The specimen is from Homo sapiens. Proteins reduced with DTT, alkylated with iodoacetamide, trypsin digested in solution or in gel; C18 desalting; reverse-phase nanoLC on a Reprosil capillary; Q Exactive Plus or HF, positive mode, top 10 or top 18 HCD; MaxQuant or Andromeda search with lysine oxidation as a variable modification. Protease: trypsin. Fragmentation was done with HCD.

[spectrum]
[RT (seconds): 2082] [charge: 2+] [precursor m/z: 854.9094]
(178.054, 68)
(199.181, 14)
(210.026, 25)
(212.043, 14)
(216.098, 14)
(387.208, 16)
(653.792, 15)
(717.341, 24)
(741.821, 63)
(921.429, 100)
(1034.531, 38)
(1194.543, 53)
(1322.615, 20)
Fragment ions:
| m/z | ion |
|---|---|
| 199.181 | a2 |
| 387.208 | b3 |
| 717.341 | y6 |
| 741.821 | y12++ |
| 921.429 | y8 |
| 1194.543 | y10 |
| 1322.615 | y11 |
Best match: LLC[Carbamidomethyl]QC[Carbamidomethyl]LGFGSGH[Carbamidomethyl]FR
How sure: very weak